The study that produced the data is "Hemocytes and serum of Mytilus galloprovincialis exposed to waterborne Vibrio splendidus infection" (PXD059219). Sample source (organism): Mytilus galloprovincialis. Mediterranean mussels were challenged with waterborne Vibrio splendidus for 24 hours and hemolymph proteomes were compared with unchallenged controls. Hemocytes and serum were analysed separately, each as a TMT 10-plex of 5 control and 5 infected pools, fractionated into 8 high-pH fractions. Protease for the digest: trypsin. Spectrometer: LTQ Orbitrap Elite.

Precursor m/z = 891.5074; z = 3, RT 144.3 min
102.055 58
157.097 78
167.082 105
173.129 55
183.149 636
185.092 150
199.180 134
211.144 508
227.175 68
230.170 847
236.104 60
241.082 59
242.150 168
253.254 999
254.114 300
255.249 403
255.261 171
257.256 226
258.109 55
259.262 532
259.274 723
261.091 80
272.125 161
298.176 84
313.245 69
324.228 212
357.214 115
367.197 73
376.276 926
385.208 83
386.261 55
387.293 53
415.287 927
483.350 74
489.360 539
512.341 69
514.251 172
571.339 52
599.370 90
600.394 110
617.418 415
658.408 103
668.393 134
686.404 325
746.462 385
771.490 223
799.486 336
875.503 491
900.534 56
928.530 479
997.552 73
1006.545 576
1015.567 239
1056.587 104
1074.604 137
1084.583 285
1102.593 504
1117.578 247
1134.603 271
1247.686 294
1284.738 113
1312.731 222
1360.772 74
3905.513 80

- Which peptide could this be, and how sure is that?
  GK(tmt)PSSIESSPIILQMEEQIK(tmt) (confident, 99%)

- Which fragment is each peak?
  E immonium at 102.055, internal PS-CO at 157.097, internal PS-H2O at 167.082, internal PI-CO at 183.149, internal PS at 185.092, internal II-CO at 199.180, internal PI at 211.144, internal II at 227.175, intact tag at 230.170, internal LQ at 242.150, internal PSS-H2O at 254.114, internal EQ at 258.109, internal ME at 261.091, internal PSS at 272.125, internal SPI at 298.176, internal PII at 324.228, y1 at 376.276, internal PSSI at 385.208, a2 at 387.293, b2 at 415.287, y2 at 489.360, b3 at 512.341, internal PSSIE at 514.251, b4 at 599.370, y3-NH3 at 600.394, y3 at 617.418, a5 at 658.408, b5-H2O at 668.393, b5 at 686.404, y4 at 746.462, a6 at 771.490, b6 at 799.486, y5 at 875.503, a7 at 900.534, b7 at 928.530, b8-H2O at 997.552, y6 at 1006.545, b8 at 1015.567, a9 at 1074.604, b9-H2O at 1084.583, b9 at 1102.593, y7-NH3 at 1117.578, y7 at 1134.603, y8 at 1247.686, a11 at 1284.738, b11 at 1312.731, y9 at 1360.772

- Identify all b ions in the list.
  b2, b3, b4, b5, b6, b7, b8, b9 and b11.

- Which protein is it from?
  Superoxide dismutase, Cu-Zn family (MGAL_10B006249, A0A8B6H5V4), residues 37 to 56.

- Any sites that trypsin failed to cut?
  Zero.